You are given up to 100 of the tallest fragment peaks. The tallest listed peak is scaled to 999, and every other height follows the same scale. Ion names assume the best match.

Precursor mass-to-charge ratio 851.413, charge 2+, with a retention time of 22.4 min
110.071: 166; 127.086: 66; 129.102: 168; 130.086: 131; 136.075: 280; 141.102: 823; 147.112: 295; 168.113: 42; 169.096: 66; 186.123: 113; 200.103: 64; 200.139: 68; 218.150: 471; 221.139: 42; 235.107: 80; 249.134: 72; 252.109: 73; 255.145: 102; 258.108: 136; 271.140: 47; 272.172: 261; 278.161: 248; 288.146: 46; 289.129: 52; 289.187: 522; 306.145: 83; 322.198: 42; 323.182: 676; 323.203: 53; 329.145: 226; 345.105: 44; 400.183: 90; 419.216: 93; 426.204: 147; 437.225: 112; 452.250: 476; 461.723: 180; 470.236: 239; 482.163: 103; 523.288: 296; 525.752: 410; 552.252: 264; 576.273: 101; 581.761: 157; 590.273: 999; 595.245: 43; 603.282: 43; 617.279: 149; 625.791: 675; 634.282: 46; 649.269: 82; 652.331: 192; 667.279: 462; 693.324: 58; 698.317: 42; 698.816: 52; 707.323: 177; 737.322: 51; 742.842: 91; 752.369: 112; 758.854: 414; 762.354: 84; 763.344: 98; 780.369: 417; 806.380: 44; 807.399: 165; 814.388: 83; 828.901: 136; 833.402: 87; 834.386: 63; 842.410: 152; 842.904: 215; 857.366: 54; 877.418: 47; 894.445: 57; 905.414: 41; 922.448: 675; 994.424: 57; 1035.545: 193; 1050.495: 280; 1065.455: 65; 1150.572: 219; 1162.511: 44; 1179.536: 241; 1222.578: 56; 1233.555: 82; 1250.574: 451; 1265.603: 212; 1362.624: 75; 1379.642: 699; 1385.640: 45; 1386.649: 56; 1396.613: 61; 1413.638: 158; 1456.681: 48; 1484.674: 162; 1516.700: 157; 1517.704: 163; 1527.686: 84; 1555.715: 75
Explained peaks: none made
Proposed sequence: not identified
Neutral mass: 1700.811 Da

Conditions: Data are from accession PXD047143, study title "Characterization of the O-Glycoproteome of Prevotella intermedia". Species of origin: Prevotella intermedia ATCC 25611 = DSM 20706. The sample: strain: ATCC 25611. Cleaved with trypsin. The mass spectrometer was Orbitrap Fusion Lumos.